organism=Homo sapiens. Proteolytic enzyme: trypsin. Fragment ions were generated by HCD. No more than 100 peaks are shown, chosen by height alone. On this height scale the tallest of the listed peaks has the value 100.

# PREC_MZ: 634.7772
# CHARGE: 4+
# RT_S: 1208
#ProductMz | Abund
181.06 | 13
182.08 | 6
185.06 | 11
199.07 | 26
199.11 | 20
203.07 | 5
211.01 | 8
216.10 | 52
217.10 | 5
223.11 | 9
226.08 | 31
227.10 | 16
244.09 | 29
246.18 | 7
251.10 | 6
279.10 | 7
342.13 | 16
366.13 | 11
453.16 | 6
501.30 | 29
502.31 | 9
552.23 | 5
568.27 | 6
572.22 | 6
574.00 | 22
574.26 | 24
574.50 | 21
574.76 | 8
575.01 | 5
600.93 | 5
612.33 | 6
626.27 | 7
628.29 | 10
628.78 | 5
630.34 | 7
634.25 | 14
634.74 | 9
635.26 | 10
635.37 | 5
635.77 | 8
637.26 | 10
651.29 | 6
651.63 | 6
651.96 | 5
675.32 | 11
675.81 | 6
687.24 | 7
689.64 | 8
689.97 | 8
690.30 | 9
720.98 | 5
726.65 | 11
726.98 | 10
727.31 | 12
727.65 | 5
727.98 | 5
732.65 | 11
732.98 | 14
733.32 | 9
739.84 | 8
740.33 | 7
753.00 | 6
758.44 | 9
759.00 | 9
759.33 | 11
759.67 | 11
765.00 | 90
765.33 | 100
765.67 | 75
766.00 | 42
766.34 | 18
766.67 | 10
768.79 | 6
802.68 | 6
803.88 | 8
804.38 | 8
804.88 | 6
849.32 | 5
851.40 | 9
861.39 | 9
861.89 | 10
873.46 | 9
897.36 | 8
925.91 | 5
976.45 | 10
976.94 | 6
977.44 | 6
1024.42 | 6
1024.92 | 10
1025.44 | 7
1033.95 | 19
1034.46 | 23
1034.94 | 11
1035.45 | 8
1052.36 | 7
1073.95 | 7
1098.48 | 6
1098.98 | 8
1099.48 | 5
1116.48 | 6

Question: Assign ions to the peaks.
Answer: 246.18 [y2]; 501.30 [y5]; 630.34 [y6]; 758.44 [y7]; 873.46 [y8]; 675.32 [y12²⁺]; 739.84 [y13²⁺]; 803.88 [y14²⁺]; 861.39 [y15²⁺]; 925.91 [y16²⁺]; 976.45 [y17²⁺]; 651.29 [y17³⁺]; 1033.95 [y18²⁺]; 689.64 [y18³⁺]; 1098.48 [y19²⁺]; 732.65 [y19³⁺]; 765.00 [y20³⁺]; 574.00 [y20⁴⁺]; 244.09 [b2]; 612.33 [y6-H2O]; 226.08 [b2-H2O]; 453.16 [b4-NH3]; 216.10 [a2]; 199.11 [EP-CO internal]; 227.10 [EP internal]; 342.13 [PED internal]; 572.22 [PEDTE internal]; 687.24 [PEDTED internal]; 217.10 [a2+i]; 502.31 [y5+i]; 574.26 [y20⁴⁺+i]; 574.50 [y20⁴⁺+2i]; 574.76 [y20⁴⁺+3i]; 651.63 [y17³⁺+i]; 651.96 [y17³⁺+2i]; 689.97 [y18³⁺+i]; 690.30 [y18³⁺+2i]; 732.98 [y19³⁺+i]; 733.32 [y19³⁺+2i]; 765.33 [y20³⁺+i]; 765.67 [y20³⁺+2i]; 766.00 [y20³⁺+3i]; 804.38 [y14²⁺+i]; 804.88 [y14²⁺+2i]; 861.89 [y15²⁺+i]; 1034.46 [y18²⁺+i]; 1098.98 [y19²⁺+i]; 1099.48 [y19²⁺+2i]

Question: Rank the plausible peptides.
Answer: NEPEDTEDKEGC[Carbamidomethyl]QMDKEPSAVK (0.99)